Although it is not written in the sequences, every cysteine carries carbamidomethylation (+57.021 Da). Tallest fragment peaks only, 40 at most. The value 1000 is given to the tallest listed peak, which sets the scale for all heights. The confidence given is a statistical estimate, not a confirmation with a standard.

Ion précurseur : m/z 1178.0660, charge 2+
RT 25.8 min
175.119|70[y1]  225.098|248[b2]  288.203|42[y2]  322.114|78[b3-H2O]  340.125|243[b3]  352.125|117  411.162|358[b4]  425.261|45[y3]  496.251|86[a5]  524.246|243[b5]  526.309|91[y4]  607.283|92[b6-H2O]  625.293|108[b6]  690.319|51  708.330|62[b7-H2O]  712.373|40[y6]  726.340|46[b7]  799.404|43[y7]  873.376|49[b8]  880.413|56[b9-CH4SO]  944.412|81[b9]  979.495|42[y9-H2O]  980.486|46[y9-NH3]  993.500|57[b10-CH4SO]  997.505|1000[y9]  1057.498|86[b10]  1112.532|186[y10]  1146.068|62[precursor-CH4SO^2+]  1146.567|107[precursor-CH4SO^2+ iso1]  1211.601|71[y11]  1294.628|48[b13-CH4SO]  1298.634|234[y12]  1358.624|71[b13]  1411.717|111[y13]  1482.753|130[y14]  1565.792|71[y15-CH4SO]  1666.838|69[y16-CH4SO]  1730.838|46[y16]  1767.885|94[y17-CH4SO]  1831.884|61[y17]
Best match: SHDALTTM(ox)ALSVDPTSGETHLR
Posterior probability: 99%
Formula: C97H159N29O37S; Theoretical neutral mass: 2354.1172 Da; Precursor error: +0.1 ppm; Cleavages seen: 18 of 21; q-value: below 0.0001; Protein match: Large ribosomal subunit protein bL32 (rpmF, B6EIZ6); Protein positions: 18-39; Organism: Aliivibrio salmonicida; Stretches of unproven order: S1-H2, P14-T15, G17-E18

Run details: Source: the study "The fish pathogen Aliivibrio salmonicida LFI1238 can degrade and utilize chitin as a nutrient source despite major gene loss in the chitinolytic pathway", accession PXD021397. This sample is of Aliivibrio salmonicida LFI1238 origin. enzyme=trypsin. Recorded with HCD fragmentation (instrument: Q Exactive).